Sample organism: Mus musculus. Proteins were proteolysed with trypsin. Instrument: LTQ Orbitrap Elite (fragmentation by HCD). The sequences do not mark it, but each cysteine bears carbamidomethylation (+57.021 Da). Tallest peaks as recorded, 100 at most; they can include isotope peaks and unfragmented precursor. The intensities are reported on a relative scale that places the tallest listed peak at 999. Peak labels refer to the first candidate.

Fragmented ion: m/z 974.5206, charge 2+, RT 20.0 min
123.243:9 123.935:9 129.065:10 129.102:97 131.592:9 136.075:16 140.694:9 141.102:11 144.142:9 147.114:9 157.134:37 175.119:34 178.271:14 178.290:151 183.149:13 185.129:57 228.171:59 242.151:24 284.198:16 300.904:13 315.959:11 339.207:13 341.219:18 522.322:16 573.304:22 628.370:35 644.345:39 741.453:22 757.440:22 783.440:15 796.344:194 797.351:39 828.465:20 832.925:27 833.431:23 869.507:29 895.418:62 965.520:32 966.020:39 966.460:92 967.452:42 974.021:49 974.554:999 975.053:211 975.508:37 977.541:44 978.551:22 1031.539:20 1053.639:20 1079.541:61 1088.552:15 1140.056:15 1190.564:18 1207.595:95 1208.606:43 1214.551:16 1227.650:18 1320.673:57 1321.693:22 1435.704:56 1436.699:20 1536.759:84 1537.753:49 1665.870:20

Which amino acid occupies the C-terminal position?
Arginine, R.

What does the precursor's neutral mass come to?
1947.027 Da; that is (m/z − 1.00728) times 2.

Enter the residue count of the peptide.
Length: 18 residues.

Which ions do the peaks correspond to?
796.344 [y7], 1207.595 [y11], 966.460 [y9], 1536.759 [y14], 895.418 [y8], 1079.541 [y10], 228.171 [internal VK], 185.129 [b2], 1320.673 [y12], 1435.704 [y13], 1537.753 [y14 iso1], 1208.606 [y11 iso1], 966.020 [precursor-H2O²⁺ iso1], 797.351 [y7 iso1], 157.134 [a2], 628.370 [b6], 175.119 [y1], 965.520 [precursor-H2O²⁺], 869.507 [b8], 832.925 [y15²⁺], 242.151 [internal IQ], 833.431 [y15²⁺ iso1], 741.453 [b7], 1436.699 [y13 iso1], 1053.639 [b10], 1190.564 [y11-NH3], 284.198 [b3], 136.075 [imm. Y]

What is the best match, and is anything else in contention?
AIVKTDIQIAVPSGCYGR - near certain